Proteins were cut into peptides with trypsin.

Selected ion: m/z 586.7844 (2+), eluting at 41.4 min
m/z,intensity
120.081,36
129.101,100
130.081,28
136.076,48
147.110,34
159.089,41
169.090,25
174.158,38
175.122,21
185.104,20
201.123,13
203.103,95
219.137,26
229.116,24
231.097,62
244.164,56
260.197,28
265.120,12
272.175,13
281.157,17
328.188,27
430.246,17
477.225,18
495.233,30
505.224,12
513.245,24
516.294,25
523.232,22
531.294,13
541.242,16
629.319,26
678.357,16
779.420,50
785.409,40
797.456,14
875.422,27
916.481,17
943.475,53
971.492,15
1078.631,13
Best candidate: TEYTFTWPK 0.99
Modifications: none
Elemental formula: C57H77N11O16
Calculated monoisotopic mass: 1171.5550 Da
Share of listed intensity explained: 47%
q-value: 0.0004
Ion assignments: immonium F 120.081; y1-H2O 129.101; immonium Y 136.076; y1 147.110; immonium W 159.089; a2 203.103; b2 231.097; y2 244.164; y3 430.246; y4 531.294; y5 678.357; y6 779.420